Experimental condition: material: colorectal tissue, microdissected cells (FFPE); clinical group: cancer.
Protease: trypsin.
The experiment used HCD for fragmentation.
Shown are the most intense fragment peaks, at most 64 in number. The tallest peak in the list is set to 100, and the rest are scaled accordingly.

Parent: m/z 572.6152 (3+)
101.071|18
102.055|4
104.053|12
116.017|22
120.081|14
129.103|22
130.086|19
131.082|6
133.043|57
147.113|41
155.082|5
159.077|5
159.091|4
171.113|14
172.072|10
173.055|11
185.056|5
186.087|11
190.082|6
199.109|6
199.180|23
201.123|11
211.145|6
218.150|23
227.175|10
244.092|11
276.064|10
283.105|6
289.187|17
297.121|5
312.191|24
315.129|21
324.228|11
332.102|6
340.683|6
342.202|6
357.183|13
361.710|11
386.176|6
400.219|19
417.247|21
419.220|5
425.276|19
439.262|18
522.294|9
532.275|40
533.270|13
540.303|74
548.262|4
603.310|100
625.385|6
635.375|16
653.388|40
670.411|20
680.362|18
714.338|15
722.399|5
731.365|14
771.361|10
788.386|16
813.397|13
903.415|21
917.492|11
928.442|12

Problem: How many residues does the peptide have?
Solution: Residue count: 16.

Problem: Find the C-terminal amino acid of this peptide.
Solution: Lysine (K).

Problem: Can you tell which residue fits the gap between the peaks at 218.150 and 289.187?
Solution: Between the peaks lies a gap of 71.037, matching alanine (A), for which the residue mass is 71.037.

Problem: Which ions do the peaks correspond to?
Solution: y1 at 147.113 | y2 at 218.150 | y3 at 289.187 | y4 at 417.247 | y5 at 532.275 | y6 at 603.310 | y7 at 731.365 | y8 at 788.386 | y9 at 903.415 | b2 at 199.109 | b3 at 312.191 | b4 at 425.276 | b5 at 540.303 | b6 at 653.388 | b8 at 928.442 | y1-H2O at 129.103 | y1-NH3 at 130.086 | y2-NH3 at 201.123 | y4-NH3 at 400.219 | y7-NH3 at 714.338 | y7-H2O++ at 357.183 | y8-NH3 at 771.361 | b5-H2O at 522.294 | b6-H2O at 635.375 | a2 at 171.113 | int(DG) at 173.055 | int(GQ) at 186.087 | int(LI-CO) at 199.180 | int(PL) at 211.145 | int(LI) at 227.175 | int(DQ) at 244.092 | int(C(cam)D) at 276.064 | int(QAD) at 315.129 | int(PLI) at 324.228 | int(LID) at 342.202 | imm Q at 101.071 | imm C(cam) at 133.043

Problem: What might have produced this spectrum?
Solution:
  TPLIDLC(cam)DGQADQAAK, secure, 99%